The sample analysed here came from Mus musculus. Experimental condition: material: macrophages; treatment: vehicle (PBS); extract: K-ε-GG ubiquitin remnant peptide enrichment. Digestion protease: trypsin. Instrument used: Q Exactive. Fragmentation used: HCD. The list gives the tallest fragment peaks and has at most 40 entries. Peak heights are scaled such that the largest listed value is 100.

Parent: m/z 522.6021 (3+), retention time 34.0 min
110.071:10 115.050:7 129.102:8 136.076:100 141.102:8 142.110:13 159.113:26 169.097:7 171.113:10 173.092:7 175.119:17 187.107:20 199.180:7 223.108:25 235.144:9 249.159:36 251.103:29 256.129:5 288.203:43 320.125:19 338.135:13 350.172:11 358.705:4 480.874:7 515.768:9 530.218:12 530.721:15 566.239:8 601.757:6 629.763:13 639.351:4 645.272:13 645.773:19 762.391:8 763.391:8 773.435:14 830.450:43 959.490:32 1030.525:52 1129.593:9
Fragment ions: 175.119 is y1 +R, 288.203 is y2 +I, 358.705 is y5 2+ +AK[GG]D, 773.435 is y6 +G, 830.450 is y7 +G, 959.490 is y8 +E, 1030.525 is y9 +A, 515.768 is y9 2+, 1129.593 is y10 +V, 187.107 is b2 +VS, 169.097 is b2-H2O, 256.129 is b3-H2O, 159.113 is a2, 115.050 is int(GG), 171.113 is int(VA), 223.108 is int(SY-CO), 251.103 is int(SY), 320.125 is int(SSY-H2O), 338.135 is int(SSY), 350.172 is int(SYV), 136.076 is imm. Y
Peptide candidates:
  VSSYVAEGGAK[GG]DIR | high, 99%
PTMs: a diglycine remnant of ubiquitin on K11
Calculated mass: 1564.7845 Da
Error: -0.0 ppm
Bonds covered: 9 of 13
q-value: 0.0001
Organism: Mus musculus